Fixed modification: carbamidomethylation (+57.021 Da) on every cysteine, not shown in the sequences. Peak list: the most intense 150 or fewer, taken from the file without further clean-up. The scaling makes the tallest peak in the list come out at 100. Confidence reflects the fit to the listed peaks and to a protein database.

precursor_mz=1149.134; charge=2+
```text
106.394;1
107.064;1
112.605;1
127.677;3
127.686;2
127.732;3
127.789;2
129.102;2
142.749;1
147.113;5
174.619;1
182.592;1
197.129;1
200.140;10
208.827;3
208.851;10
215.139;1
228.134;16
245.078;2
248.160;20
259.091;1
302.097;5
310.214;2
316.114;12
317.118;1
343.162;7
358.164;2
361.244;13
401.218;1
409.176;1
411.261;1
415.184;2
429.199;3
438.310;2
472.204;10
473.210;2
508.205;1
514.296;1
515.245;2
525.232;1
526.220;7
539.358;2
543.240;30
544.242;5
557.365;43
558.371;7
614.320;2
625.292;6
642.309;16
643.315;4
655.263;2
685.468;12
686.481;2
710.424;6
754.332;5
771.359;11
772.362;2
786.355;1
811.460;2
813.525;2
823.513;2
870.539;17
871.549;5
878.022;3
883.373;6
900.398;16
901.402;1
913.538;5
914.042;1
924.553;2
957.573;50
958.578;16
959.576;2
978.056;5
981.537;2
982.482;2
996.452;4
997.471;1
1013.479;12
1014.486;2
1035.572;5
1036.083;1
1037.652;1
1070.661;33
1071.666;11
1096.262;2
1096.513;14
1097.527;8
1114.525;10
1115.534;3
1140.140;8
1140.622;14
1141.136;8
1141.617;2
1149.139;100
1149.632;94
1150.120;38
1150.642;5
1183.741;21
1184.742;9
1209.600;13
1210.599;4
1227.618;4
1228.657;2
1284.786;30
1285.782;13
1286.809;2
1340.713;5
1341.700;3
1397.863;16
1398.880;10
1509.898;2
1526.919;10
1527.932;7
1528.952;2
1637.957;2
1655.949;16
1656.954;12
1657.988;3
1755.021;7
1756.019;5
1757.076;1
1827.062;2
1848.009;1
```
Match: NLDEAVEELTLISGQKPVITK, 99%
Modifications: none
Chemical formula: C101H173N25O35
Calculated monoisotopic mass: 2296.2526 Da
Share of listed intensity explained: 85%
Bonds covered: 18 of 20
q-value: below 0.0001
Species: Liquorilactobacillus hordei
Observed mass: 2296.253 Da
Order taken from the database: N1-L2, P17-V18
Annotation:
129.10 y1-H2O
147.11 y1
197.13 internal-PV
200.14 a2
215.14 internal-LT
228.13 b2
245.08 internal-DE
248.16 y2
259.09 internal-EE
310.21 internal-PVI
316.11 internal-DEA
317.12 internal-DEA+i
343.16 b3
358.16 internal-LDE
361.24 y3
401.22 internal-SGQK
411.26 internal-PVIT
415.18 internal-DEAV
429.20 internal-LDEA
438.31 internal-KPVI
472.20 b4
473.21 b4+i
515.25 a5
525.23 b5-H2O
526.22 b5-NH3
539.36 y5-H2O
543.24 b5
544.24 b5+i
557.37 y5
558.37 y5+i
625.29 b6-NH3
642.31 b6
643.32 b6+i
685.47 y6
754.33 b7-NH3
771.36 b7
772.36 b7+i
813.53 y7
870.54 y8
871.55 y8+i
878.02 y16²⁺
883.37 b8-NH3
900.40 b8
901.40 b8+i
913.54 y17²⁺
914.04 y17²⁺+i
957.57 y9
958.58 y9+i
959.58 y9+2i
978.06 y18²⁺
996.45 b9-NH3
1013.48 b9
1014.49 b9+i
1035.57 y19²⁺
1070.66 y10
1071.67 y10+i
1096.51 b10-H2O
1114.53 b10
1115.53 b10+i
1140.14 parent-H2O²⁺
1140.62 parent-NH3²⁺
1149.14 parent²⁺
1149.63 parent²⁺+i
1183.74 y11
1184.74 y11+i
1209.60 b11-H2O
1210.60 b11-H2O+i
1227.62 b11
1284.79 y12
1285.78 y12+i
1397.86 y13
1509.90 y14-NH3
1526.92 y14
1527.93 y14+i
1637.96 y15-H2O
1655.95 y15
1656.95 y15+i
1755.02 y16
1756.02 y16+i

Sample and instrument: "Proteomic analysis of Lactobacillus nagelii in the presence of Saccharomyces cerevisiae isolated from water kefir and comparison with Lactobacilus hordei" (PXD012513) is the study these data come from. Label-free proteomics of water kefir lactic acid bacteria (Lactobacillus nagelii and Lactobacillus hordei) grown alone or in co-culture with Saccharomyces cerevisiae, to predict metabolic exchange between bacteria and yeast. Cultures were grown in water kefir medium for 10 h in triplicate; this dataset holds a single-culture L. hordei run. Proteins were subjected to digestion with trypsin. The instrument was Q Exactive HF, and the fragmentation method was HCD.